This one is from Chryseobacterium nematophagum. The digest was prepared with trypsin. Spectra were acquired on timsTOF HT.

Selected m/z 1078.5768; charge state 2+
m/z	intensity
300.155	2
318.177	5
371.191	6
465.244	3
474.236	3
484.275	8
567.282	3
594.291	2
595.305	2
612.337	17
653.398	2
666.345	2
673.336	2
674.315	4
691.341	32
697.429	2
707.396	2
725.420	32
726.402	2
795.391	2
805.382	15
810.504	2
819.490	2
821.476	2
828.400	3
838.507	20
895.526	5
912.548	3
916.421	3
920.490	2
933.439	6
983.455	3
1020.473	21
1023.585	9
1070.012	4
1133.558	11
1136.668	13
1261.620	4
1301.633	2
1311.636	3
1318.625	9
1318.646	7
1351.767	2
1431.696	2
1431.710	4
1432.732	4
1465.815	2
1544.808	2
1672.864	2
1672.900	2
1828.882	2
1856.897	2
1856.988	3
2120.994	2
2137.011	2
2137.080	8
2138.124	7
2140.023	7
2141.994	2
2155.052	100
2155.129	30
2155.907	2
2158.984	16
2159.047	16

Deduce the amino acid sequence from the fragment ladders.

Charge 2+ and m/z 1078.5768 put the neutral mass of the precursor at 2155.139 Da.

y series | from C-terminus | start H2O + H+ (19.018):
y(n) 318.177: +299.159 = tentatively L/I + W, order unknown
y(n) 465.244: +147.067 = F
y(n) 594.291: +129.047 = E
y(n) 691.341: +97.050 = P
y(n) 805.382: +114.041 = N
y(n) 933.439: +128.057 = Q
y(n) 1020.473: +87.034 = S
y(n) 1133.558: +113.085 = L/I
y(n) 1261.620: +128.062 = Q
y(n) 1318.646: +57.026 = G
y(n) 1431.710: +113.064 = L/I
y(n) 1544.808: +113.098 = L/I
y(n) 1672.864: +128.056 = Q
y(n) 1856.988: +184.124 = tentatively A + L/I, order unknown
Intact peptide (MH+) less the final y ion: 299.16 = tentatively L/I + W, order unknown

Series: b; read from: N-terminus; start: a proton (1.007):
b(n) 300.155: +299.148 = tentatively L/I + W, order unknown
b(n) 371.191: +71.036 = A
b(n) 484.275: +113.084 = L/I
b(n) 612.337: +128.062 = Q
b(n) 725.420: +113.083 = L/I
b(n) 838.507: +113.087 = L/I
b(n) 895.526: +57.019 = G
b(n) 1023.585: +128.059 = Q
b(n) 1136.668: +113.083 = L/I
b(n) 1351.767: +215.099 = tentatively N + T, or Q + S, order unknown
b(n) 1465.815: +114.048 = N

From these steps alone: <299.148>ALQLLGQLSQNPEF<299.159>. L is written for L/I.

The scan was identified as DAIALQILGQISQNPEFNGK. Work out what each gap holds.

DAI weighs 299.148, for the gap of 299.148.
NGK weighs 299.159, for the gap of 299.159.
Total: 2155.127 Da calculated, 2155.139 Da from the precursor.

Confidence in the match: firm, 99%
Marked peaks:
- 318.177: y3
- 465.244: y4
- 594.291: y5
- 691.341: y6
- 805.382: y7
- 933.439: y8
- 1020.473: y9
- 1133.558: y10
- 567.282: y10^2
- 1261.620: y11
- 1318.646: y12
- 1431.710: y13
- 1544.808: y14
- 1672.864: y15
- 1856.988: y17
- 300.155: b3
- 371.191: b4
- 484.275: b5
- 612.337: b6
- 725.420: b7
- 838.507: b8
- 895.526: b9
- 1023.585: b10
- 1136.668: b11
- 1351.767: b13
- 1465.815: b14
- 673.336: y6-18
- 674.315: y6-17
- 916.421: y8-17
- 920.490: y17-17^2
- 595.305: b6-17
- 821.476: b8-17
- 697.429: a7
- 810.504: a8